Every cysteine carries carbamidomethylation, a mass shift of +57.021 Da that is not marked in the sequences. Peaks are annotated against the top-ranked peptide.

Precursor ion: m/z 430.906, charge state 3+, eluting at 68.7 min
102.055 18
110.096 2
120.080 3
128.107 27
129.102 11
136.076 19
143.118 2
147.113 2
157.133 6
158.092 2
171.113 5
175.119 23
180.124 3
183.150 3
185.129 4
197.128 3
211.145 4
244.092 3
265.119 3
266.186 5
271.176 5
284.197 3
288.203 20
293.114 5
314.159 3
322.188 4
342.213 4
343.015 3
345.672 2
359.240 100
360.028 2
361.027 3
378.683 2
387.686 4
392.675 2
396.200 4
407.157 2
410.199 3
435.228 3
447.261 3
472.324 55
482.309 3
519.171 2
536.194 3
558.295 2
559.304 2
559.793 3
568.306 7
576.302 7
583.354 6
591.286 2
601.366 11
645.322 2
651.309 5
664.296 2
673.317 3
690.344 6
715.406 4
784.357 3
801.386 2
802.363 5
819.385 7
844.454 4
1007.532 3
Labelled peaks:
175.119 → y1
288.203 → y2
359.240 → y3
180.124 → y3^2
472.324 → y4
601.366 → y5
715.406 → y6
844.454 → y7
568.306 → y9^2
284.197 → b2
447.261 → b3
576.302 → b4
690.344 → b5
345.672 → b5^2
819.385 → b6
410.199 → b6^2
158.092 → y1-17
271.176 → y2-17
342.213 → y3-17
583.354 → y5-18
559.304 → y9-18^2
559.793 → y9-17^2
266.186 → b2-18
558.295 → b4-18
673.317 → b5-17
801.386 → b6-18
802.363 → b6-17
128.107 → a1
157.133 → internal LA-28
185.129 → internal LA
244.092 → internal EN
265.119 → internal YE-28
293.114 → internal YE
407.157 → internal YEN
102.055 → immonium E
136.076 → immonium Y
Sequence: (ac)-LKYENELALR (0.99)
PTMs: acetylation on the N-terminus
Elemental formula: C58H95N15O18
Explained intensity: 81%
Backbone bonds with an ion: 9 of 9
Order taken from the database: none

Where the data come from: The sample originates from Homo sapiens. Cleaved with trypsin. Fragmentation type: HCD.